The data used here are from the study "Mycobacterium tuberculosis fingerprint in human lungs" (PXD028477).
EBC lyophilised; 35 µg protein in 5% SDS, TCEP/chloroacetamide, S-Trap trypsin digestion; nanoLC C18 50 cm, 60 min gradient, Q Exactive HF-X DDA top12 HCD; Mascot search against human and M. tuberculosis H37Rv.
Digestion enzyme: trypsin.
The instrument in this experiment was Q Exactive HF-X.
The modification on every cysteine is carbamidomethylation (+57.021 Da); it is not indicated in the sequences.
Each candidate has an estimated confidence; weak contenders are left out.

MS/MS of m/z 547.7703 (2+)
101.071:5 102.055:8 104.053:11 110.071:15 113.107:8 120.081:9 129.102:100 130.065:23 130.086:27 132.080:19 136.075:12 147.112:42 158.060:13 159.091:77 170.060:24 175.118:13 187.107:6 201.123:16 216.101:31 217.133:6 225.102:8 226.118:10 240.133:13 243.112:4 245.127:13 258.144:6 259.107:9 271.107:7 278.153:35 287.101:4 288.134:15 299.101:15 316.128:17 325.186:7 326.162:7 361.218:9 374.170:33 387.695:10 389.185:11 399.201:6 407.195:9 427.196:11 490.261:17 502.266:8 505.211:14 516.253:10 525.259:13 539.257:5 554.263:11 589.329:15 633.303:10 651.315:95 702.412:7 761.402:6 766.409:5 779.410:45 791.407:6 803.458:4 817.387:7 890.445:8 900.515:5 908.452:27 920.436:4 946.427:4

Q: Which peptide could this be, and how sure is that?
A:
#1 WEKPFEMK, confident, 99%

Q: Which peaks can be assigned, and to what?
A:
immonium E: 102.06
immonium M: 104.05
immonium F: 120.08
y1-H2O: 129.10
y1-NH3: 130.09
y1: 147.11
immonium W: 159.09
internal PF-CO: 217.13
internal EK-H2O: 240.13
internal PF: 245.13
internal EK: 258.14
y2: 278.15
a2: 288.13
b2: 316.13
y5^2: 326.16
internal PFE: 374.17
y3-H2O: 389.19
y3: 407.20
b3-NH3: 427.20
internal EKPF: 502.27
internal PFEM: 505.21
parent-NH3^2: 539.26
y4: 554.26
y5-H2O: 633.30
y5: 651.32
y6-H2O: 761.40
y6: 779.41
b6: 817.39
y7-H2O: 890.45
y7: 908.45

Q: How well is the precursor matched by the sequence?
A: Taking 547.7706 as the calculated m/z, the error equals -0.6 ppm.